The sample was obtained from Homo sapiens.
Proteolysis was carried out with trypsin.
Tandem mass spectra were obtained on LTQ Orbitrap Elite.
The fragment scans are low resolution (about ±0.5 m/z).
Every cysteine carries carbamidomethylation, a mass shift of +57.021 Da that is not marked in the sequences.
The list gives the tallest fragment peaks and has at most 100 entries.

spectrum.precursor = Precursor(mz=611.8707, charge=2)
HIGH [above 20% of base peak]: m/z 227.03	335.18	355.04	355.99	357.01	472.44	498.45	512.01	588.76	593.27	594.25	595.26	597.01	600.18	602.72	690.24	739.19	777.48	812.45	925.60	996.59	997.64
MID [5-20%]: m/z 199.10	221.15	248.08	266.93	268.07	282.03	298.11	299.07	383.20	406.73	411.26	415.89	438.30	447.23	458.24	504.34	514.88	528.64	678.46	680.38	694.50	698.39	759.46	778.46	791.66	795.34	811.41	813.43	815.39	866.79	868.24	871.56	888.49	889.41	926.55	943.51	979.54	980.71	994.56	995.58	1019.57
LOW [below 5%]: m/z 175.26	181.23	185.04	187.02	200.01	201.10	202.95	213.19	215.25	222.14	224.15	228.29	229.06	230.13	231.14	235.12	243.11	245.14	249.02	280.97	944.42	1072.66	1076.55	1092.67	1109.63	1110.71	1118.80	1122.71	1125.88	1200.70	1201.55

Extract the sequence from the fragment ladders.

Precursor m/z = 611.8707, charge = 2+, neutral mass = 1221.727 Da.

Stepping through the y ions from the C-terminus, beginning from water plus a proton (19.018):
y2 248.08: +229.06 = a gap (could be D + N, or K/Q + T, in either order)
y3 335.18: +87.10 = S
y4 498.45: +163.27 = Y
y6 698.39: +199.94 = a gap (could be A + E, or L/I + S, or T + V, in either order)
y7 812.45: +114.06 = N
y8 925.60: +113.15 = L/I
y9 996.59: +70.99 = A
y10 1109.63: +113.04 = L/I
Last y ion to MH+: 113.10 = L/I

b ions: N-terminus first, starting mass one proton (1.007):
b2 227.03: +226.02 = a gap (could be E + P, or L/I + L/I, in either order)
b3 298.11: +71.08 = A
b4 411.26: +113.15 = L/I
b 888.49: +477.23 = an unassigned stretch
b 1072.66: +184.17 = a gap (could be A + L/I, or P + S, in either order)
Last b ion to MH+ minus water: 132.06 = an unassigned stretch

Given the precursor mass, the b ion at 1072.66 and the y ion at 248.08 break bonds that are 97.00 apart: P

These steps get as far as LLALN(199.94 Da)YSP(132.06 Da), leaving the gaps open. Each L may be isoleucine.

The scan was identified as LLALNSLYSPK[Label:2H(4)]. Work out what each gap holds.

199.94: SL, 200.116 by calculation
132.06: K[Label:2H(4)], 132.120 by calculation
Peptide mass: 1221.727 Da (calculated).

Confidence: secure
Explained peaks: 248.08 (y2) | 335.18 (y3) | 498.45 (y4) | 698.39 (y6) | 812.45 (y7) | 406.73 (y7 2+) | 925.60 (y8) | 996.59 (y9) | 1109.63 (y10) | 227.03 (b2) | 298.11 (b3) | 411.26 (b4) | 888.49 (b8) | 1072.66 (b10) | 680.38 (y6-H2O) | 795.34 (y7-NH3) | 979.54 (y9-NH3) | 871.56 (b8-NH3) | 199.10 (a2) | 383.20 (a4) | 594.25 (b6-H2O or y5-NH3) | 602.72 (prec-H2O 2+) | 813.43 (y7 isotope) | 889.41 (b8 isotope) | 926.55 (y8 isotope) | 997.64 (y9 isotope)